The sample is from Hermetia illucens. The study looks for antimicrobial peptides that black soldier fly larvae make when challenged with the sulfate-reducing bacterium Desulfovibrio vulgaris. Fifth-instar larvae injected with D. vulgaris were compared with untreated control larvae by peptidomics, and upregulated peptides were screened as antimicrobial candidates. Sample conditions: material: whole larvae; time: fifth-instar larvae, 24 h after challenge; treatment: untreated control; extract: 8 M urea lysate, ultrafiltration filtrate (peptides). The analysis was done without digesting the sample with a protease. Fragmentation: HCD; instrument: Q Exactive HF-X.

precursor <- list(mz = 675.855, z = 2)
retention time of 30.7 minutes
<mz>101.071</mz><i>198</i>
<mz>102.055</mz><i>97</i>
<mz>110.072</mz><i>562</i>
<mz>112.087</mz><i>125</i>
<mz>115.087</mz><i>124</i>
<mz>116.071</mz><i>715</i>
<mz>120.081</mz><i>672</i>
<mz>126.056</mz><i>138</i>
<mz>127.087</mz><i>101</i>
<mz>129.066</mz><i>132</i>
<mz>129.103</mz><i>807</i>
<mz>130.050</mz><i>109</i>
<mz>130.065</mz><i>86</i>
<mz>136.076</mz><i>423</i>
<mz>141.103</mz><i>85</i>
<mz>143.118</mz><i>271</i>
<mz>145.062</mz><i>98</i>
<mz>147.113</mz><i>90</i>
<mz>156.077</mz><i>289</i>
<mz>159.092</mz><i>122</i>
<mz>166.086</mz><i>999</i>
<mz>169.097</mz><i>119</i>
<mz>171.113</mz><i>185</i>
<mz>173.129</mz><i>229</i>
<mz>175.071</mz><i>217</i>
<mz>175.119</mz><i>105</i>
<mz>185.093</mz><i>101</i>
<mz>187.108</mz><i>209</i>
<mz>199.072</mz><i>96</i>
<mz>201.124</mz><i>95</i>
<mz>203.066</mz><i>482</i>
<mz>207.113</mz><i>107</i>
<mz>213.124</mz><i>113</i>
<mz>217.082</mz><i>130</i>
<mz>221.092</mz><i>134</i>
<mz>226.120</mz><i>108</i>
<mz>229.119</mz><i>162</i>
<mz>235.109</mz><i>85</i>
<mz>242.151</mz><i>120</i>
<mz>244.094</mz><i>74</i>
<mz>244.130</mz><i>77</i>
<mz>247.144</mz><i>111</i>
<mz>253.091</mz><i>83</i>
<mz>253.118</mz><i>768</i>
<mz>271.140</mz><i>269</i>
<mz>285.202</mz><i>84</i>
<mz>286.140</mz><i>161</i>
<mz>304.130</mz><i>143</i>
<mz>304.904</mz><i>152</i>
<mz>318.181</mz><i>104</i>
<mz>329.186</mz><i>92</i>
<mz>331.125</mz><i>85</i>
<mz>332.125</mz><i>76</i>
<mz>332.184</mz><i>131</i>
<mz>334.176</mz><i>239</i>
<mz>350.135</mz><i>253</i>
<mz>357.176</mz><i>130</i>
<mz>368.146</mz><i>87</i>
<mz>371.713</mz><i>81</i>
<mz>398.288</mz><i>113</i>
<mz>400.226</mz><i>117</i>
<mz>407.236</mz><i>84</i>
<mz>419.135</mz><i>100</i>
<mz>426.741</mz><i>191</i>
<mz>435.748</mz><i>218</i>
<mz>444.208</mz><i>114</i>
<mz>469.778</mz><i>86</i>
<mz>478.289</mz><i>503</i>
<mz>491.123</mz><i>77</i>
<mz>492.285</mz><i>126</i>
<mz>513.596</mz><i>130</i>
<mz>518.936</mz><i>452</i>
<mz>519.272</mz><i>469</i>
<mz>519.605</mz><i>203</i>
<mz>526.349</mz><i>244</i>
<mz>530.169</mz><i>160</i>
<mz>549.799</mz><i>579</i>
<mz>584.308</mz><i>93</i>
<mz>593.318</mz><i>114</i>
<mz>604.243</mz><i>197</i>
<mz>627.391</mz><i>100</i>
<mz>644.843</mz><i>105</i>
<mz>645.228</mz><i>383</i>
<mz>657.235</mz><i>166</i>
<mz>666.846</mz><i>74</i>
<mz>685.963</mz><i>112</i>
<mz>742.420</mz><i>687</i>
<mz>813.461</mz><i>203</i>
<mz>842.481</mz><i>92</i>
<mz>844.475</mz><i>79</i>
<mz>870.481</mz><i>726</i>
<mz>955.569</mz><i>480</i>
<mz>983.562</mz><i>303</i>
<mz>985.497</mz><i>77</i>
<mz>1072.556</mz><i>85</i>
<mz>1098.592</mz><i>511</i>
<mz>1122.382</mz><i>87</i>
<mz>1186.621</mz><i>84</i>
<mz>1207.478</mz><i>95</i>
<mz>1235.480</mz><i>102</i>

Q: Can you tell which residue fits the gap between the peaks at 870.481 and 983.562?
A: A difference of 113.081 is observed; it matches leucine or isoleucine (L/I), residue mass 113.084.

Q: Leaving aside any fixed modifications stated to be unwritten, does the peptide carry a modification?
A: No, nothing to report.

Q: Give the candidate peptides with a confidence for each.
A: RKLQTDAGIDSF 0.99

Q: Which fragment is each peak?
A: 166.086 [y1], 253.118 [y2], 368.146 [y3], 285.202 [b2], 398.288 [b3], 526.349 [b4], 627.391 [b5], 742.420 [b6], 371.713 [b6^2+], 813.461 [b7], 407.236 [b7^2+], 870.481 [b8], 435.748 [b8^2+], 983.562 [b9], 492.285 [b9^2+], 1098.592 [b10], 549.799 [b10^2+], 593.318 [b11^2+], 235.109 [y2-H2O], 350.135 [y3-H2O], 426.741 [b8-H2O^2+], 584.308 [b11-H2O^2+], 842.481 [a8], 955.569 [a9], 666.846 [prec-H2O^2+], 242.151 [int AGI], 244.094 [int DAG], 286.140 [int GID], 357.176 [int DAGI], 101.071 [imm(Q)], 112.087 [imm(R-NH3)], 120.081 [imm(F)]

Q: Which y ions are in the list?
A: y1, y2 and y3.